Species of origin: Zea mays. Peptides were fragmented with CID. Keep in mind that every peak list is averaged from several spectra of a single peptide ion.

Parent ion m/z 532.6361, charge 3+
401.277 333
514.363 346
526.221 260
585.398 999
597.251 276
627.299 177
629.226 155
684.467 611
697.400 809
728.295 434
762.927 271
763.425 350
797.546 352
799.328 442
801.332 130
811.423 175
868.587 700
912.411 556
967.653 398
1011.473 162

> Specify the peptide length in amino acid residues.
15 residues long.

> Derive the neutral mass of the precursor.
1594.886 Da, which is the difference m/z − 1.00728 multiplied by 3.

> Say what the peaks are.
y3 = 401.277, y4 = 514.363, y5 = 585.398, b6 = 629.226, y6 = 684.467, y13++ = 697.400, b7 = 728.295, y14++ = 762.927, y14++ M+1 = 763.425, y7 = 797.546, b8 = 799.328, y8 = 868.587, b9 = 912.411, y9 = 967.653, b10 = 1011.473

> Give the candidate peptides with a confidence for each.
AMDSSHVALVALLLR
Est. probability: 0.99

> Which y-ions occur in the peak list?
y3, y4, y5, y6, y7, y8, y9, y13 and y14.

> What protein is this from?
Proliferating cell nuclear antigen (PCNA, Q43266), residues 39 to 53.

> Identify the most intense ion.
m/z 585.398 represents y5, namely the last 5 residues (ALLLR), charge 1+.